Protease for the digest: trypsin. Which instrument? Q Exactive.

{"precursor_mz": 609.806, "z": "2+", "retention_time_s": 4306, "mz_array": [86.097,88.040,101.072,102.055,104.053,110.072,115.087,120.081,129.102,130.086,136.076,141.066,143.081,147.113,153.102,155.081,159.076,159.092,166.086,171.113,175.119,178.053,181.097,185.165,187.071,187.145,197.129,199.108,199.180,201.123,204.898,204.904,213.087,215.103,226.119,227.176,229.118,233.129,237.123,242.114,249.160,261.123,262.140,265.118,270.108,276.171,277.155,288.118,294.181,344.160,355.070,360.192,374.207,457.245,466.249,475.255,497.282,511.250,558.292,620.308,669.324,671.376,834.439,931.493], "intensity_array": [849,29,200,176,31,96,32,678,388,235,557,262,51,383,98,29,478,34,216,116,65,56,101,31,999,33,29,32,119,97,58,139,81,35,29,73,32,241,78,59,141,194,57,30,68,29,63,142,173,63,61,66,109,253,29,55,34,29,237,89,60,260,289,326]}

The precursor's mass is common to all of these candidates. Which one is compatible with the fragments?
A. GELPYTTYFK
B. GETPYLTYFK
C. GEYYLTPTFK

Answer: B
For the b and y ions, the match counts are 5 for A, 10 for B and 3 for C.

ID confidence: 0.99
Peak labels: b2 187.07; L/I immonium 86.10; F immonium 120.08; Y immonium 136.08; a2 159.08; y1-18 129.10; y1 147.11; y7 931.49; y6 834.44; y5 671.38; y3 457.25; int PY-28 233.13; y4 558.29; y1-17 130.09; int PY 261.12; E immonium 102.06; y2 294.18; b3 288.12; int TP-28 171.11; int PYL 374.21; int TP-18 181.10; int TY-28 237.12; b3-18 270.11; y2-17 277.16; int TPYL 475.26; int TP 199.11; int TY 265.12; y7^2 466.25; y2-18 276.17